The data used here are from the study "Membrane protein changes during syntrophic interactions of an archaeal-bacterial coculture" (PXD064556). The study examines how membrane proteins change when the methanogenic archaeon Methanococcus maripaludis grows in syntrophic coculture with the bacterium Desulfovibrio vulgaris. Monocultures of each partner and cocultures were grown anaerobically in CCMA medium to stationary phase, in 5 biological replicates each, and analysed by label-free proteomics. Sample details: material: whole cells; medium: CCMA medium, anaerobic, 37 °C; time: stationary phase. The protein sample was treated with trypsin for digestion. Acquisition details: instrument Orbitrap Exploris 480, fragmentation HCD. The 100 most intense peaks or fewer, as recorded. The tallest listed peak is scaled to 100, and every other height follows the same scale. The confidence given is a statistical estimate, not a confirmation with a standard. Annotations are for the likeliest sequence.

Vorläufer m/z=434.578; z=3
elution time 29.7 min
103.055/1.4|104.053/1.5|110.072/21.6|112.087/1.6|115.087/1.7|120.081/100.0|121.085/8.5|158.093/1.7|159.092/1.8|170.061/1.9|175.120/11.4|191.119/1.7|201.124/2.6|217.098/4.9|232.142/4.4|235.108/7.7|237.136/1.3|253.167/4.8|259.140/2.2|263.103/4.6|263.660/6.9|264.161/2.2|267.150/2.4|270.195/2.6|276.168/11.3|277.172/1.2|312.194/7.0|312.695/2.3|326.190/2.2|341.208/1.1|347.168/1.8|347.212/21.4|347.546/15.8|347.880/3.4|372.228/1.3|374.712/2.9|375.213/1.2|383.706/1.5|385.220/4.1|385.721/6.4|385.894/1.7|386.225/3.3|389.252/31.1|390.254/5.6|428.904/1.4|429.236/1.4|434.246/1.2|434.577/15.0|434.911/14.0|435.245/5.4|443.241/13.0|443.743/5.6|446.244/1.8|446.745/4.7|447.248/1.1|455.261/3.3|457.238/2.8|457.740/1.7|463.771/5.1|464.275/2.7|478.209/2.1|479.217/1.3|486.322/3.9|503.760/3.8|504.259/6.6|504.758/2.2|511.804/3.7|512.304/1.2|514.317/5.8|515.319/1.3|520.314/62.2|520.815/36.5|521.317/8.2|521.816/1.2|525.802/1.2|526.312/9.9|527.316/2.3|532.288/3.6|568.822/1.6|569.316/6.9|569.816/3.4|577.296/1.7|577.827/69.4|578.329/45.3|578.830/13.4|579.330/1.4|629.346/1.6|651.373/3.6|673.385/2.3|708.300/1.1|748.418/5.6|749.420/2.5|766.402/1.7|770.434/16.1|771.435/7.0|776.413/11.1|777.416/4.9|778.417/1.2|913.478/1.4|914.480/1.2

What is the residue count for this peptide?
Peptide length = 10 residues.

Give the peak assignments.
y1 +R (175.120) | y2 +T (276.168) | y3 +I (389.252) | y4 +H (526.312) | y4^2 (263.660) | y5 +F (673.385) | y6 +P (770.434) | y6^2 (385.721) | y7^2 +R (463.771) | y8^2 +L (520.314) | y8^3 (347.212) | y9^2 +D (577.827) | b2 +FD (263.103) | b4 +LR (532.288) | b5 +P (629.346) | b6 +F (776.413) | b7 +H (913.478) | b7^2 (457.238) | y1-17 (158.093) | y2-17 (259.140) | y3-17 (372.228) | y7-17^2 (455.261) | y8-17^2 (511.804) | y9-18^2 (568.822) | y9-17^2 (569.316) | a2 (235.108) | a6 (748.418) | prec-17^3 (428.904) | prec^3 (434.577) | int. LR (270.195) | int. DLR (385.220) | int. LRPF (514.317) | immonium H (110.072) | immonium R-17 (112.087) | immonium F (120.081) | immonium F 13C (121.085) | y4^2 13C (264.161) | y2 13C (277.172) | y8^3 13C (347.546) | y8^3 13C2 (347.880) | y6^2 13C (386.225) | y3 13C (390.254) | prec-17^3 13C (429.236) | prec^3 13C (434.911) | prec^3 13C2 (435.245) | b7^2 13C (457.740) | y7^2 13C (464.275) | y8-17^2 13C (512.304) | int. LRPF 13C (515.319) | y8^2 13C (520.815) | y8^2 13C2 (521.317) | y8^2 13C3 (521.816) | y4 13C (527.316) | y9-17^2 13C (569.816) | y9^2 13C (578.329) | y9^2 13C2 (578.830) | y9^2 13C3 (579.330) | a6 13C (749.420) | y6 13C (771.435) | b6 13C (777.416) | b6 13C2 (778.417) | b7 13C (914.480)

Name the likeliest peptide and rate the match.
FDLRPFHITR, firm